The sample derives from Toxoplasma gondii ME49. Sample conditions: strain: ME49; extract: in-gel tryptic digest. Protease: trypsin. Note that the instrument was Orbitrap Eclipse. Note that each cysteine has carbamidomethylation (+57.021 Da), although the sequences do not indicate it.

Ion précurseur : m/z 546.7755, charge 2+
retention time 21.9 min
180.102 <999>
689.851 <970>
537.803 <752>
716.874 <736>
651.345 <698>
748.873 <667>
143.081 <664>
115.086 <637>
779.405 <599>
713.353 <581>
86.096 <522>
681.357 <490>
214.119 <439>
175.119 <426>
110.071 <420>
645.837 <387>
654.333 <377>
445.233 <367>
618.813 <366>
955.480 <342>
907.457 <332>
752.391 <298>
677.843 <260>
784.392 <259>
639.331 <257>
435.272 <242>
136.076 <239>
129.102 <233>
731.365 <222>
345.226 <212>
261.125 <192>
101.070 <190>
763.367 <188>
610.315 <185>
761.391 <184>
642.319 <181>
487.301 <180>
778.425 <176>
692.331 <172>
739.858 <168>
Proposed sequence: ANQQSEFIR [99%]
Precursor error: +0.4 ppm | Matched intensity: 23% | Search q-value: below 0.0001 | Neutral mass: 1091.536 Da | Order not fixed by the main ion series: A1-N2, S5-E6, F7-I8
Peak labels:
180.102 <999> <unassigned>
689.851 <970> <unassigned>
537.803 <752> <unassigned>
716.874 <736> <unassigned>
651.345 <698> <y5>
748.873 <667> <unassigned>
143.081 <664> <unassigned>
115.086 <637> <unassigned>
779.405 <599> <y6>
713.353 <581> <unassigned>
86.096 <522> <imm(L/I)>
681.357 <490> <unassigned>
214.119 <439> <unassigned>
175.119 <426> <y1>
110.071 <420> <unassigned>
645.837 <387> <unassigned>
654.333 <377> <unassigned>
445.233 <367> <y7-H2O++>
618.813 <366> <unassigned>
955.480 <342> <unassigned>
907.457 <332> <y7>
752.391 <298> <unassigned>
677.843 <260> <unassigned>
784.392 <259> <unassigned>
639.331 <257> <unassigned>
435.272 <242> <y3>
136.076 <239> <unassigned>
129.102 <233> <unassigned>
731.365 <222> <unassigned>
345.226 <212> <unassigned>
261.125 <192> <unassigned>
101.070 <190> <imm(Q)>
763.367 <188> <unassigned>
610.315 <185> <unassigned>
761.391 <184> <y6-H2O>
642.319 <181> <unassigned>
487.301 <180> <unassigned>
778.425 <176> <unassigned>
692.331 <172> <unassigned>
739.858 <168> <unassigned>